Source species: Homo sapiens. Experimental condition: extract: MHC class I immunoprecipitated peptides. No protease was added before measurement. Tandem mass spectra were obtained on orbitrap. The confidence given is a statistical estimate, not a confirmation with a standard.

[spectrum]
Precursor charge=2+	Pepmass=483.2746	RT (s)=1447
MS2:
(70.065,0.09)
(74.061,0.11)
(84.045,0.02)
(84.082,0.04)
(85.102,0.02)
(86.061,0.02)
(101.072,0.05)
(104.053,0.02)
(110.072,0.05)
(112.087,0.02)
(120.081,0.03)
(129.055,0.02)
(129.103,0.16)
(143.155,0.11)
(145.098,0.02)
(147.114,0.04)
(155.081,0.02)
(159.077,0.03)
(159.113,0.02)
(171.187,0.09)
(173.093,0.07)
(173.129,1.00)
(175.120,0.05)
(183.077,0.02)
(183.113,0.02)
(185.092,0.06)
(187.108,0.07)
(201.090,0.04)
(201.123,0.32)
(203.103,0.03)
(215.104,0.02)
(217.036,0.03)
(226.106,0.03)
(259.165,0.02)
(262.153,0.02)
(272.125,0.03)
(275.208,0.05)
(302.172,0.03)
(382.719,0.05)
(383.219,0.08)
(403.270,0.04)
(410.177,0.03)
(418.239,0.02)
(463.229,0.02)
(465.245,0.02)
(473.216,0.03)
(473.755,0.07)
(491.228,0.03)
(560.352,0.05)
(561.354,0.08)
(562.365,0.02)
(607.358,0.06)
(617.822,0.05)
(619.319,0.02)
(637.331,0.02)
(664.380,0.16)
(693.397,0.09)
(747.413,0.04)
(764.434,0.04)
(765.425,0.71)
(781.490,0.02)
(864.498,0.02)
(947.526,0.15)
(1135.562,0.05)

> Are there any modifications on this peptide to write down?
No modifications to list.

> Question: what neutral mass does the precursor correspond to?
Using (m/z − 1.00728) × 2, the mass is 964.535 Da.

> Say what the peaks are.
y1+ +K 147.114
y2+ +K 275.208
y4+ +GA 403.270
y6+ +GF 607.358
y7+ +G 664.380
y8+ +T 765.425
y8++ 383.219
y9+ +V 864.498
b2+ +TV 201.123
b3+ +T 302.172
y1-H2O+ 129.103
y8-H2O+ 747.413
b2-H2O+ 183.113
a1+ 74.061
a2+ 173.129
TG internal 159.077
imm. K-NH3 84.082
imm. F 120.081

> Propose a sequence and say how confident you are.
TVTGGFGAKK (prob. 0.99)

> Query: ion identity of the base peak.
The peak at m/z 173.129 is a2+: the first 2 residues (TV), charge 1+, minus CO.

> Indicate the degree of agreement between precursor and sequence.
The calculated m/z equals 483.2744; accordingly, the error equals +0.5 ppm.

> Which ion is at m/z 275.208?
m/z 275.208 represents y2+, namely the last 2 residues (KK), charge 1+.